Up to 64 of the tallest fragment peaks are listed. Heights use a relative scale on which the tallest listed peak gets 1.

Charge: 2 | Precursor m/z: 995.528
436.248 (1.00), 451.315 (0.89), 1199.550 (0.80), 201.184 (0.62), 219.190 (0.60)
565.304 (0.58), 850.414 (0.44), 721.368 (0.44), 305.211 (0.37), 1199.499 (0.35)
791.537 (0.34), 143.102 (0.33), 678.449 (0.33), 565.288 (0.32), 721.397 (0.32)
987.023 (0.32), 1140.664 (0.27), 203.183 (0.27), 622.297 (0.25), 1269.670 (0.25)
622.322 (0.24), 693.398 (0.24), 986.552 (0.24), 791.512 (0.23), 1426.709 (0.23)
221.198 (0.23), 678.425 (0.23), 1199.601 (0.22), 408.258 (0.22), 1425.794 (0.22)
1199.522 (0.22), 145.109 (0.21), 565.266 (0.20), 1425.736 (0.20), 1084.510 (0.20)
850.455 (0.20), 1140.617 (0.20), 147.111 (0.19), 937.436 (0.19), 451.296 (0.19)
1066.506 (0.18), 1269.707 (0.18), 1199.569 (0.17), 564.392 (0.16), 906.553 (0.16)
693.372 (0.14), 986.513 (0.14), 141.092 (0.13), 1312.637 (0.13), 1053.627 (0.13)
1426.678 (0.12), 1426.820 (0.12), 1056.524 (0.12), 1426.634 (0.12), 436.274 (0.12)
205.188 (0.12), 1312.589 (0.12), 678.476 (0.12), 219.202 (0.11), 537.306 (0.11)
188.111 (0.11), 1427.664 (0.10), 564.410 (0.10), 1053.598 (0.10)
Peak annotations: 305.21 -> whole tag; 408.26 -> a1; 436.25 -> b1; 451.32 -> y1; 537.31 -> a2; 564.41 -> y2; 565.29 -> b2; 622.32 -> b3; 678.45 -> y3; 693.40 -> a4; 721.40 -> b4; 791.54 -> y4; 850.41 -> b5; 906.55 -> y5; 937.44 -> b6; 986.55 -> precursor-H2O++; 987.02 -> precursor-NH3++; 1053.63 -> y6; 1056.52 -> a7; 1066.51 -> b7-H2O; 1084.51 -> b7; 1140.66 -> y7; 1199.55 -> b8; 1269.71 -> y8; 1312.64 -> b9; 1425.79 -> y10; 1426.68 -> b10; 1427.66 -> b10 isotope
Likeliest peptide: [iTRAQ8plex]-MEGVESFDINLK[iTRAQ8plex]
Match probability: 99%
Mods: an iTRAQ 8-plex tag on the N-terminus and an iTRAQ 8-plex tag on K12 | Chemical formula: C74[13C]14H144N20[15N]2O27S | Matched intensity: 50% | Bonds covered: 11 of 11 | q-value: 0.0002 | Order not fixed by the main ion series: none

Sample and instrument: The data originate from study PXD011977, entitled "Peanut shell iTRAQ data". Taxonomy: Arachis hypogaea. Experimental condition: run type: fraction series; material: shell; extract: high-pH reversed-phase peptide fraction; itraq channels: mixed treatment conditions. Cleavage enzyme: trypsin. Mass spectrometer used: TripleTOF 5600.